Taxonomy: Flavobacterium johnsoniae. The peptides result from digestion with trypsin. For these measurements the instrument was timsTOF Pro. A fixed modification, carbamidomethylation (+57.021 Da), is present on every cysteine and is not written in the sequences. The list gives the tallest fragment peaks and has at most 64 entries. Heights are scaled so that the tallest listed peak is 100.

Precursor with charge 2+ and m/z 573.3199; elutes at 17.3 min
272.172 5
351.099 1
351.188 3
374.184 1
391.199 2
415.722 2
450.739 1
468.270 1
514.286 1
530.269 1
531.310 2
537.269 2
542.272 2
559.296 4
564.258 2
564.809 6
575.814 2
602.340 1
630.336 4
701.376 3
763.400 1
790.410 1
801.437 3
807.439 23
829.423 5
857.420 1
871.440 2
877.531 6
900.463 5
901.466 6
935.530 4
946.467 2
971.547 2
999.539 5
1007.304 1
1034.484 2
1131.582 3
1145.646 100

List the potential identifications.
RSFPAAAQAVK
Confidence: 90%

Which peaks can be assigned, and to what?
1145.646 (prec) | 564.809 (prec-NH3^2) | 999.539 (b10) | 829.423 (b8) | 900.463 (b9) | 630.336 (b6) | 559.296 (b5) | 701.376 (b7) | 351.188 (b7^2) | 801.437 (a8) | 971.547 (y10-H2O) | 542.272 (b5-NH3) | 602.340 (a6) | 374.184 (b3-NH3) | 450.739 (b9^2)

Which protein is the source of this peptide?
RagB/SusD domain protein (Fjoh_0184, A5FNK0), residues 444 to 454.

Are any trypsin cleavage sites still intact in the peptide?
The count is 1, after R1.